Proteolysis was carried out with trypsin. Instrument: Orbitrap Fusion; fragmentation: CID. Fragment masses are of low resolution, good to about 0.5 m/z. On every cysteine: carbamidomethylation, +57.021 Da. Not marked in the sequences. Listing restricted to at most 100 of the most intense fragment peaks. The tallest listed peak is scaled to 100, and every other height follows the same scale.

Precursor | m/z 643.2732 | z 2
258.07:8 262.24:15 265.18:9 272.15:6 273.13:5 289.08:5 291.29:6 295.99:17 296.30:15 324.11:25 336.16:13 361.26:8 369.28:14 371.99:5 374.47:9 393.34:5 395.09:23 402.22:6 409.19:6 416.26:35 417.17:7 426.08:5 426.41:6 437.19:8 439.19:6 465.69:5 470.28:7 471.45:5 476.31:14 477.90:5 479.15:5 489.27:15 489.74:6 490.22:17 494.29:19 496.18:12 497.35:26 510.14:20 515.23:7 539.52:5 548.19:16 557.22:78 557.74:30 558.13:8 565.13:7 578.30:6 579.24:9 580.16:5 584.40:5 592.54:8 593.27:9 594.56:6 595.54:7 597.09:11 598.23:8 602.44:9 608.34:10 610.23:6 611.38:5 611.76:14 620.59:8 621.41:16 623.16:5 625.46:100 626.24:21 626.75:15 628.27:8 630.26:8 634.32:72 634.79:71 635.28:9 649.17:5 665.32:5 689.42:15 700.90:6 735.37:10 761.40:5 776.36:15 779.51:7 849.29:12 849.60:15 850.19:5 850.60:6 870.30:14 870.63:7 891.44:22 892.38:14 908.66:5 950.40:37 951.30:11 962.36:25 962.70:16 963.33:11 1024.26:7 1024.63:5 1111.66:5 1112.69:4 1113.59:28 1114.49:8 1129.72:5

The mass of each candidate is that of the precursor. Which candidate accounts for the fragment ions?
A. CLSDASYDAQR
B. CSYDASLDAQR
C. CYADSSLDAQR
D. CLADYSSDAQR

C fits best.

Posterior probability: 0.99
Peak identities: 324.11 (b2+), 395.09 (b3+), 489.27 (y4+), 510.14 (b4+), 579.24 (b5-H2O+), 584.40 (y5-H2O+), 597.09 (b5+), 602.44 (y5+), 634.32 (p-H2O++), 689.42 (y6+), 776.36 (y7+), 891.44 (y8+), 892.38 (y8+ isotope), 962.36 (y9+)